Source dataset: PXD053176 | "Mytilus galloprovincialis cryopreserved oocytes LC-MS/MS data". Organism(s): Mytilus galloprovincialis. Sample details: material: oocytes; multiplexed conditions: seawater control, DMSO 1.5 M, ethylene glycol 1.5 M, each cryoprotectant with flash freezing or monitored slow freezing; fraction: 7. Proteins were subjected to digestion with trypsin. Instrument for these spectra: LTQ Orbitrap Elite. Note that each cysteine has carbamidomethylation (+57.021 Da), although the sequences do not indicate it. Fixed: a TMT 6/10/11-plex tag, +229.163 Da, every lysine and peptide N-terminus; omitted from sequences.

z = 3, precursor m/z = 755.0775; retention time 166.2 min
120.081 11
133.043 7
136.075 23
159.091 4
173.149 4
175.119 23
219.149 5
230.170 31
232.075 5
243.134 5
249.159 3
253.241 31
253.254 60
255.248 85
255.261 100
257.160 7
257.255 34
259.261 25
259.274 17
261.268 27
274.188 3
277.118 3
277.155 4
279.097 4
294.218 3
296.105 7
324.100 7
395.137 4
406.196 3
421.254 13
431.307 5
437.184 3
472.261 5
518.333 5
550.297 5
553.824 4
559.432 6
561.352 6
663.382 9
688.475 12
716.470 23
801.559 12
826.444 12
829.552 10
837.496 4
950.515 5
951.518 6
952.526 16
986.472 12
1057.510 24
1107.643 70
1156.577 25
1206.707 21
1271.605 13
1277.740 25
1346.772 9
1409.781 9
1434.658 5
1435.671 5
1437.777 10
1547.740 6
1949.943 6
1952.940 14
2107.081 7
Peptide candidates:
1) KEIYINYMSQFVNR (prob. 85%)
2) none of these (prob. 15%)
Chemical formula: C98[13C]8H165N23[15N]2O27S
Monoisotopic mass: 2262.2237 Da
Precursor mass error: -5.7 ppm
Explained intensity: 19%
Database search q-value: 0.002
Source protein: Three-Cys-motif partner protein TcmP (MGAL_10B090223, A0A8B6F8X5)
Species: Mytilus galloprovincialis
Measured neutral mass: 2262.211 Da
Assigned peaks: 120.081 imm F, 136.075 imm Y, 175.119 y1, 230.170 tag ion, 294.218 b1(2+), 559.432 a1, 688.475 a2, 716.470 b2, 801.559 a3, 829.552 b3, 1271.605 y10, 1434.658 y11, 1435.671 y11 isotope, 1547.740 y12